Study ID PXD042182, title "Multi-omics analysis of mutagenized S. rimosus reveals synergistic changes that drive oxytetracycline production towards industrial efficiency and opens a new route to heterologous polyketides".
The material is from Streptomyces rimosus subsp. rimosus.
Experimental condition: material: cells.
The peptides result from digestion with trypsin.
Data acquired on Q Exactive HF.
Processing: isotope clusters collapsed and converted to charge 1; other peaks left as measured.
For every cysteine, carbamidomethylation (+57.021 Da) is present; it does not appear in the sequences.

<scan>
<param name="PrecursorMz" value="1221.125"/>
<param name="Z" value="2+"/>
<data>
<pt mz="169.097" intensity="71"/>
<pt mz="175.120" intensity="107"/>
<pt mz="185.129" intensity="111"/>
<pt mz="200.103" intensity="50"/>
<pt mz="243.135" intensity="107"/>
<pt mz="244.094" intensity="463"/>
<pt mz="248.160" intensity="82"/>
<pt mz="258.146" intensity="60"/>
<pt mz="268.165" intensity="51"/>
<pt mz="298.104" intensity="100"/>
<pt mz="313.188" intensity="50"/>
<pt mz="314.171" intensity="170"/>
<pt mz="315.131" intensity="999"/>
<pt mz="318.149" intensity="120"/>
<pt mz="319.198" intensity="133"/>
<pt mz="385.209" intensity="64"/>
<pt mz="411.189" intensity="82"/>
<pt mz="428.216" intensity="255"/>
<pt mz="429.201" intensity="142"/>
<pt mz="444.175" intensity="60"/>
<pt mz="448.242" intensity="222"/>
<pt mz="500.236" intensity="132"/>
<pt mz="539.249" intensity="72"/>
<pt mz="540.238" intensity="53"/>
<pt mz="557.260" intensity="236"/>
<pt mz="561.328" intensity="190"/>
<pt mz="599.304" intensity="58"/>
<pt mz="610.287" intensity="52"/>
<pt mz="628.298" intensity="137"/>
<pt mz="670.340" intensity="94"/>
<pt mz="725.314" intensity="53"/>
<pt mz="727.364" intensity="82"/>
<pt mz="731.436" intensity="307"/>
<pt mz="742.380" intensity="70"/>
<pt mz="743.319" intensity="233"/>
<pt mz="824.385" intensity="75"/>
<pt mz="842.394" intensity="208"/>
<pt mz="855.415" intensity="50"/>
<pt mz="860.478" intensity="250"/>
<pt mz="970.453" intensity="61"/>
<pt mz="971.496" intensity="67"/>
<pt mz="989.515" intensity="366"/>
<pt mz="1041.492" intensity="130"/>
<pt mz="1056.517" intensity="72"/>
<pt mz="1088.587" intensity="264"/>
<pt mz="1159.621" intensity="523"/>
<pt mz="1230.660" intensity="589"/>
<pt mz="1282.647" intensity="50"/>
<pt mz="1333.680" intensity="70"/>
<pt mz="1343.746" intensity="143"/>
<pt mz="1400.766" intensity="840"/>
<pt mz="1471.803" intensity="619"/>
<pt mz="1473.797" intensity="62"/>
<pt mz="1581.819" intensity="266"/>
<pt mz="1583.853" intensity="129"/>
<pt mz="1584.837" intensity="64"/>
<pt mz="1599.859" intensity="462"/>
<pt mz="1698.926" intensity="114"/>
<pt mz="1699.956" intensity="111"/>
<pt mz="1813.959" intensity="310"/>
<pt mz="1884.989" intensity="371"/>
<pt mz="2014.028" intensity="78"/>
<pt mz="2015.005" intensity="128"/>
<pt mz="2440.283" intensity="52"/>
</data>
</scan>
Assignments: 185.13 is int(AL), 200.10 is int(QA), 243.14 is int(LE), 244.09 is b2, 248.16 is y2, 298.10 is b3-NH3, 313.19 is int(QAL), 314.17 is int(ALE), 315.13 is b3, 319.20 is y3, 385.21 is int(ALEA), 411.19 is b4-NH3, 428.22 is b4, 429.20 is int(LEAD), 448.24 is y4, 539.25 is b5-H2O, 540.24 is b5-NH3, 557.26 is b5, 561.33 is y5, 610.29 is b6-H2O, 628.30 is b6, 725.31 is b7-H2O, 731.44 is y7, 743.32 is b7, 824.39 is b8-H2O, 842.39 is b8, 860.48 is y8, 970.45 is b9, 971.50 is y9-H2O, 989.52 is y9, 1041.49 is b10, 1088.59 is y10, 1159.62 is y11, 1230.66 is y12, 1282.65 is b13, 1343.75 is y13, 1400.77 is y14, 1471.80 is y15, 1599.86 is y16, 1698.93 is y17, 1813.96 is y18, 1884.99 is y19, 2014.03 is y20
Best hit: DQALEADVQAGLAAVEEGLLEATK
How sure: 0.99
Modified residues: none | Molecular formula: C104H173N27O40 | Theoretical neutral mass: 2440.2333 Da | Cleavages seen: 20 of 23 | Protein: Octaprenyl-diphosphate synthase (ispB2, A0ABY3Z4D4) | Precursor neutral mass: 2440.235 Da | Residues the ladder does not order: D1-Q2, G18-L19, T23-K24